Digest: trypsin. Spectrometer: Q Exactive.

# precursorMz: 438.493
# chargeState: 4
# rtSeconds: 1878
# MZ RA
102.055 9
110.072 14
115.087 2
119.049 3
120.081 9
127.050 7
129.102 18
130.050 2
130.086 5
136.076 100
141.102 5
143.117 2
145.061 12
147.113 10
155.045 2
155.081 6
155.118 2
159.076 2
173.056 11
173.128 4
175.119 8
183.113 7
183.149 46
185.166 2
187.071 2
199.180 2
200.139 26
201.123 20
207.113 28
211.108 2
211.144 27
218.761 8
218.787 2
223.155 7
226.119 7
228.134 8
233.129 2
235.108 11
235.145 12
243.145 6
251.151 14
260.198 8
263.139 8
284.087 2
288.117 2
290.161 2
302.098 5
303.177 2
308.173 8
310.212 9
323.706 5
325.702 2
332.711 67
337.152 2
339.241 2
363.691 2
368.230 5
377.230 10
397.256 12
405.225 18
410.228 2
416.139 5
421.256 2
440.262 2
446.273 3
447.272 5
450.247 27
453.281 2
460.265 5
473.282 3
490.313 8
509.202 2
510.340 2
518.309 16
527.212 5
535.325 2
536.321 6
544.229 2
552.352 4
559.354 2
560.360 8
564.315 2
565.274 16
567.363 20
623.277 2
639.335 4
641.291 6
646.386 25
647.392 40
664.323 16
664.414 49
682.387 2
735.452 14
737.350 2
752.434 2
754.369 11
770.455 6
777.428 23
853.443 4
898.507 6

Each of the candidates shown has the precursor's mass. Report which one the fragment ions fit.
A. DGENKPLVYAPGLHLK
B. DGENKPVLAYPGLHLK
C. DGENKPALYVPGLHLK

Answer: A (DGENKPLVYAPGLHLK). Per candidate, the matched b and y ions number 16 for A, 14 for B and 12 for C.

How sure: 99%
Ion assignments: 147.11 is y1; 260.20 is y2; 397.26 is y3; 510.34 is y4; 567.36 is y5; 664.41 is y6; 332.71 is y6²⁺; 735.45 is y7; 368.23 is y7²⁺; 898.51 is y8; 173.06 is b2; 302.10 is b3; 416.14 is b4; 641.29 is b6; 754.37 is b7; 853.44 is b8; 129.10 is y1-H2O; 130.09 is y1-NH3; 647.39 is y6-NH3; 155.05 is b2-H2O; 284.09 is b3-H2O; 527.21 is b5-NH3; 623.28 is b6-H2O; 737.35 is b7-NH3; 145.06 is a2; 155.08 is PG internal; 159.08 is GE-CO internal; 183.15 is PL-CO internal; 187.07 is GE internal; 207.11 is YA-CO internal; 211.14 is PL internal; 223.16 is LH-CO internal; 226.12 is APG internal; 235.11 is YA internal; 235.15 is VY-CO internal; 243.15 is NK internal; 251.15 is LH internal; 263.14 is VY internal; 308.17 is GLH internal; 310.21 is PLV internal; 339.24 is KPL internal; 405.23 is PGLH internal; 421.26 is GLHL internal; 453.28 is NKPL internal; 518.31 is PGLHL internal; 102.06 is Imm-E; 110.07 is Imm-H; 136.08 is Imm-Y